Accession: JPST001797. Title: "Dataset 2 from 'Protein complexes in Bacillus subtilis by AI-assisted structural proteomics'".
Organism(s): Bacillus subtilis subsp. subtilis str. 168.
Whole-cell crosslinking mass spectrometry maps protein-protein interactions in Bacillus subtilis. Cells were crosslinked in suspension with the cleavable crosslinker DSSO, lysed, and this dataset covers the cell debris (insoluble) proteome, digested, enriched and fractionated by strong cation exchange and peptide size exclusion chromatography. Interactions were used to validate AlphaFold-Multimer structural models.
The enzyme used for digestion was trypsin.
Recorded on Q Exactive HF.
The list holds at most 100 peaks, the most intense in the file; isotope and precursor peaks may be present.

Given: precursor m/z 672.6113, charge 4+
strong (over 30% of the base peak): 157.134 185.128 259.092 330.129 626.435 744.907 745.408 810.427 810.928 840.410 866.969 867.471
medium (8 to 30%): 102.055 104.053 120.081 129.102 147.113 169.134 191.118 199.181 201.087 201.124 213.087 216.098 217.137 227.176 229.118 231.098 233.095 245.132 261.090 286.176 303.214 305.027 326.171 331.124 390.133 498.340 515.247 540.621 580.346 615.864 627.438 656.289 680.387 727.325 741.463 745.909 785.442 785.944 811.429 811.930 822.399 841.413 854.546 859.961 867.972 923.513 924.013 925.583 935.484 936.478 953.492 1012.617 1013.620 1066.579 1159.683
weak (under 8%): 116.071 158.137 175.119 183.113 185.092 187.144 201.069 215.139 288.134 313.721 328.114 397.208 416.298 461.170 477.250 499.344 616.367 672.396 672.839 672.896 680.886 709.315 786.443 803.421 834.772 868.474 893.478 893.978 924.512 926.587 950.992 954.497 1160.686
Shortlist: {"ALTNDPDILLM[Oxidation]DEAFSALDPLIRK": "90%"}
Modified residues: oxidation on M11 | Cleavages seen: 18 of 23 | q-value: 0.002 | Taxon: Bacillus subtilis | Order taken from the database: A1-L2, N4-D5, P6-D7, M11-D12, P20-L21
Ions assigned: 147.113: y1 | 303.214: y2 | 416.298: y3 | 626.435: y5 | 313.721: y5^2 | 741.463: y6 | 854.546: y7 | 925.583: y8 | 1012.617: y9 | 1159.683: y10 | 580.346: y10^2 | 615.864: y11^2 | 680.387: y12^2 | 185.128: b2 | 286.176: b3 | 515.247: b5 | 727.325: b7 | 840.410: b8 | 953.492: b9 | 1066.579: b10 | 129.102: y1-H2O | 709.315: b7-H2O | 822.399: b8-H2O | 935.484: b9-H2O | 157.134: a2 | 185.092: internal DP-CO | 187.144: internal LT-CO | 199.181: internal IL-CO | 201.087: internal EA | 201.124: internal DI-CO | 213.087: internal DP | 215.139: internal LT | 216.098: internal TN | 227.176: internal IL | 229.118: internal DI | 326.171: internal PDI | 328.114: internal DPD | 331.124: internal TND | 397.208: internal ALDP | 102.055: imm E | 104.053: imm M | 120.081: imm F | 158.137: a2+i | 616.367: y11^2+i | 627.438: y5+i | 680.886: y12^2+i | 841.413: b8+i | 926.587: y8+i | 954.497: b9+i | 1013.620: y9+i | 1160.686: y10+i